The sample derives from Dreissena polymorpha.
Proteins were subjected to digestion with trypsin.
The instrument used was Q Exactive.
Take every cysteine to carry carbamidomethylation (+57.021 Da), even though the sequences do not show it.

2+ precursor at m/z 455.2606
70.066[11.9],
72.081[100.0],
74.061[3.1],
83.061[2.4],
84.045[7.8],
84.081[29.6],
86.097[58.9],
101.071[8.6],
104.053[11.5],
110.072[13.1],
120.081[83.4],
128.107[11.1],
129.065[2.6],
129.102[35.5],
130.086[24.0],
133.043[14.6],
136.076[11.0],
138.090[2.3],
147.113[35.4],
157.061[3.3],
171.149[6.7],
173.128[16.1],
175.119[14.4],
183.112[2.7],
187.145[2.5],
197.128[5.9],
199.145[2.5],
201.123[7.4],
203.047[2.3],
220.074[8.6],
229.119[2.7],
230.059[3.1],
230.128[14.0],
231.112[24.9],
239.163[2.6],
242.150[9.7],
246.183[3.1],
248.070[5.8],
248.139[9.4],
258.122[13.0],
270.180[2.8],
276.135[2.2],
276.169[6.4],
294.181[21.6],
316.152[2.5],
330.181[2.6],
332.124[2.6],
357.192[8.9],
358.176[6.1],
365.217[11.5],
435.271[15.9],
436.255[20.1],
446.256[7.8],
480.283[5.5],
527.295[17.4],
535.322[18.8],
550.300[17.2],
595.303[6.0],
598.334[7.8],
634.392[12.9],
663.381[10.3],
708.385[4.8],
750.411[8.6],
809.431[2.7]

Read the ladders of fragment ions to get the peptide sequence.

The precursor ion at m/z 455.2606 carries charge 2+, so its neutral mass is 908.507 Da.

y ions read from the C-terminal end; the starting point is water plus a proton (19.018):
y1 147.113: +128.095 = K
y2 294.181: +147.068 = F
y3 365.217: +71.036 = A
y4 436.255: +71.038 = A
y5 535.322: +99.067 = V
y6 634.392: +99.070 = V
From the last y ion up to MH+: 275.12 = tentatively F + Q, or K + M(+15.99), order unknown

From these steps alone: [gap 275.12]VVAAFK.

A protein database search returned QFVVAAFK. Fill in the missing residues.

QF accounts for the 275.12 gap (calc. 275.127).
Whole peptide: calculated 908.512 Da, measured 908.507.

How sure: 90%
Identified fragments:
147.11  y1
294.18  y2
365.22  y3
436.26  y4
535.32  y5
634.39  y6
276.14  b2
129.10  y1-H2O
130.09  y1-NH3
276.17  y2-H2O
258.12  b2-H2O
357.19  b3-H2O
358.18  b3-NH3
527.30  b5-H2O
598.33  b6-H2O
101.07  a1
248.14  a2
446.26  prec-H2O²⁺
171.15  int VV-CO
199.15  int VV
242.15  int VAA
270.18  int VVA
72.08  imm(V)
84.05  imm(Q-NH3)
84.08  imm(K-NH3)
120.08  imm(F)
Looks chimeric with: CSIDFLR (2+), giving y1 175.12, b2 248.07, y3 435.27, y4 550.30, y5 663.38, y6 750.41